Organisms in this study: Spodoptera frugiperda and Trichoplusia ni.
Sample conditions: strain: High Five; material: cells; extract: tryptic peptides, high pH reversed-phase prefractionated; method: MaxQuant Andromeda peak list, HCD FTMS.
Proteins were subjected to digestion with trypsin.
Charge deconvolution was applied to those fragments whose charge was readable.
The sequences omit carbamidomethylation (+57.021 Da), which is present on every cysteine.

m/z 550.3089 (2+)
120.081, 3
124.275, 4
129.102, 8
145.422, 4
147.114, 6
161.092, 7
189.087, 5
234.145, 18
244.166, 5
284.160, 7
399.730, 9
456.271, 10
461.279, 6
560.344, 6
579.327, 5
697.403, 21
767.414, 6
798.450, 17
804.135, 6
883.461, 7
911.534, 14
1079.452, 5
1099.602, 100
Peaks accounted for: 129.102 is y1-H2O, 147.114 is y1, 161.092 is a2, 189.087 is b2, 234.145 is y2, 284.160 is b3-H2O, 399.730 is y7++, 456.271 is y8++, 461.279 is y4, 560.344 is y5, 697.403 is y6, 767.414 is b7, 798.450 is y7, 911.534 is y8
Top candidate: STLTHVQVSK
Probability: 99%
Mods: none | Calculated mass: 1098.6033 Da | Precursor mass error: -0.1 ppm | Bonds covered: 8 of 9 | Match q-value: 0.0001 | Protein's organism: Trichoplusia ni | Residues the ladder does not order: S1-T2